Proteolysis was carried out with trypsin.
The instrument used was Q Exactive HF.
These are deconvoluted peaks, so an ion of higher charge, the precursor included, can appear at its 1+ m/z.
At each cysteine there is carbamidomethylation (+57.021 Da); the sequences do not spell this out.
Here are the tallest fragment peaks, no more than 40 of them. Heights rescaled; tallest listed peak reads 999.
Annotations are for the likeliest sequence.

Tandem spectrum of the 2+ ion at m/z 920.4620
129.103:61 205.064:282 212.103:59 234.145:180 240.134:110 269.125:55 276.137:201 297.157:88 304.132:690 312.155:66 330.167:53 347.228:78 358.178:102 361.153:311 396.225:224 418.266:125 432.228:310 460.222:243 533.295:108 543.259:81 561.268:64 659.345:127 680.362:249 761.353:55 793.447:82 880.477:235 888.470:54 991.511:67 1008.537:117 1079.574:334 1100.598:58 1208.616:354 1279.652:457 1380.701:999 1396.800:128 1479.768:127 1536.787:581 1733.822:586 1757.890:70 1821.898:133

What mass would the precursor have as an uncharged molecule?
1838.909 Da = 2 × (m/z − 1.00728).

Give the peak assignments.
{"234.145": "y2 +SK", "347.228": "y3 +L", "418.266": "y4 +A", "533.295": "y5 +D", "680.362": "y6 +F", "793.447": "y7 +I", "880.477": "y8 +S", "1008.537": "y9 +Q", "1079.574": "y10 +A", "1208.616": "y11 +E", "1279.652": "y12 +A", "1380.701": "y13 +T", "1479.768": "y14 +V", "1536.787": "y15 +G", "205.064": "b2 +M[Oxidation]G", "304.132": "b3 +V", "361.153": "b4 +G", "460.222": "b5 +V", "561.268": "b6 +T", "761.353": "b8 +AE", "129.103": "y1-H2O", "991.511": "y9-NH3", "240.134": "b3-CH4SO", "297.157": "b4-CH4SO", "396.225": "b5-CH4SO", "543.259": "b6-H2O", "276.137": "a3", "432.228": "a5"}

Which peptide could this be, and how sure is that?
M[Oxidation]GVGVTAEAQSIFDALSK 99%

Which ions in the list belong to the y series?
y2, y3, y4, y5, y6, y7, y8, y9, y10, y11, y12, y13, y14 and y15.

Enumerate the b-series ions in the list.
b2, b3, b4, b5, b6 and b8.

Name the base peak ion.
The ion y13 accounts for m/z 1380.701: the last 13 residues (TAEAQSIFDALSK), charge 1+.

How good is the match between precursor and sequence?
From the calculated m/z, 920.4615, an error of +0.6 ppm follows.